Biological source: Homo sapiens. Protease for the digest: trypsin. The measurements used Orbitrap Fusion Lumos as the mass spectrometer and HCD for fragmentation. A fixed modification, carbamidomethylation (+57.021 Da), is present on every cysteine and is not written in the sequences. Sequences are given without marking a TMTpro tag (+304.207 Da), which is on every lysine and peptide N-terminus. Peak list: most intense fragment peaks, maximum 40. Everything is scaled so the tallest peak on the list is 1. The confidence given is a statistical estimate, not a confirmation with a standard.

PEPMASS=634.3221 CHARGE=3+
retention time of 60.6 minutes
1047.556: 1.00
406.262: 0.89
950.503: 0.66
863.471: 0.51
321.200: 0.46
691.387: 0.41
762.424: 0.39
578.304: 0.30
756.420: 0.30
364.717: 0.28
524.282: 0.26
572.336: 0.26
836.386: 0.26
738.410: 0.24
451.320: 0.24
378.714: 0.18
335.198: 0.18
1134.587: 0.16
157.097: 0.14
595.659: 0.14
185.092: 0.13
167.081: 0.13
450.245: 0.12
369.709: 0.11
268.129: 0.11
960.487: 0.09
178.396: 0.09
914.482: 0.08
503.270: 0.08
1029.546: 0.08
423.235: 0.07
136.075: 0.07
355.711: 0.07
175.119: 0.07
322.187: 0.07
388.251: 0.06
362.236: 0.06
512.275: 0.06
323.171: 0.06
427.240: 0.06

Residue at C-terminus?
Arginine, symbol R.

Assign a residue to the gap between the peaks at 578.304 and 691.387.
The spacing of 113.083 matches leucine or isoleucine (L/I), whose residue mass is 113.084.

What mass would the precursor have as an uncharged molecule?
By the relation M = (m/z − 1.00728) × 3, M is 1899.944 Da.

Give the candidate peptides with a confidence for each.
TPS[+79.9663]PSPSTALQQFR, highly likely

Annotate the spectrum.
157.097 → int PS-28
167.081 → int PS-18
175.119 → y1
185.092 → int PS
322.187 → y2
406.262 → b1
423.235 → y7-18^2
450.245 → y3
524.282 → y9^2
572.336 → b3-98
578.304 → y4
691.387 → y5
756.420 → b5-98
762.424 → y6
836.386 → b5-18
863.471 → y7
950.503 → y8
1029.546 → y9-18
1047.556 → y9
1134.587 → y10